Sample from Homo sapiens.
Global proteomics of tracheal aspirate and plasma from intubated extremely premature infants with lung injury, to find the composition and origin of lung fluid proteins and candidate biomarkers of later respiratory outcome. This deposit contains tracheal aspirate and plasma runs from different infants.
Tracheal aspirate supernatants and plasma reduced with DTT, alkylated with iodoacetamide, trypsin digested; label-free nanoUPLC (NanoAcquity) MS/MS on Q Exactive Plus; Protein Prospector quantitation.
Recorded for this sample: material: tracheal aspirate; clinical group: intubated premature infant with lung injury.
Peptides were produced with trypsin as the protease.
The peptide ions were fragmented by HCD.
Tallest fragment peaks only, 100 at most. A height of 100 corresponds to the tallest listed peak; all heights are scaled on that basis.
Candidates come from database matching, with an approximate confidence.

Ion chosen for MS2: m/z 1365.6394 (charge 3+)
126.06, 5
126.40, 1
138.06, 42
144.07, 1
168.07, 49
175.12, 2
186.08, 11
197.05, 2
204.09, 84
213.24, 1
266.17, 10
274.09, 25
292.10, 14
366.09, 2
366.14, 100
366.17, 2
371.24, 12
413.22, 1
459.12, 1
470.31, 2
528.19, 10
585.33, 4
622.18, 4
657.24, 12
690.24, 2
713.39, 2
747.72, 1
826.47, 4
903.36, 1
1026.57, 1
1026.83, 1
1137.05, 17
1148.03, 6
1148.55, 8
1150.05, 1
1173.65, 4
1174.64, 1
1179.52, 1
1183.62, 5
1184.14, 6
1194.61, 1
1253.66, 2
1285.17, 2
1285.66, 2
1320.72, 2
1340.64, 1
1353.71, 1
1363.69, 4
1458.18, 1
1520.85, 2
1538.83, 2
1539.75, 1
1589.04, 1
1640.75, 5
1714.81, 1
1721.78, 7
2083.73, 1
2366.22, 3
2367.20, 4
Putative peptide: VSNQTLSLFFTVLQDVPVR plus an N-glycan near 1931 Da; its composition is open, taking the precursor as the M+1 isotope peak (90%)
Fragment matches:
oxonium HexNAc fragment 138.06
oxonium HexNAc fragment 144.07
oxonium HexNAc-2H2O 168.07
y1 175.12
oxonium HexNAc-H2O 186.08
oxonium HexNAc 204.09
oxonium HexHexNAc 366.14
y3 371.24
y4 470.31
oxonium Hex2HexNAc 528.19
y5 585.33
y6 713.39
y7 826.47
y9 1026.57
y10 1173.65
Y1 2+ 1183.62
Y2 2+ 1285.17
y11 1320.72
y13 1520.85
Y1 2366.22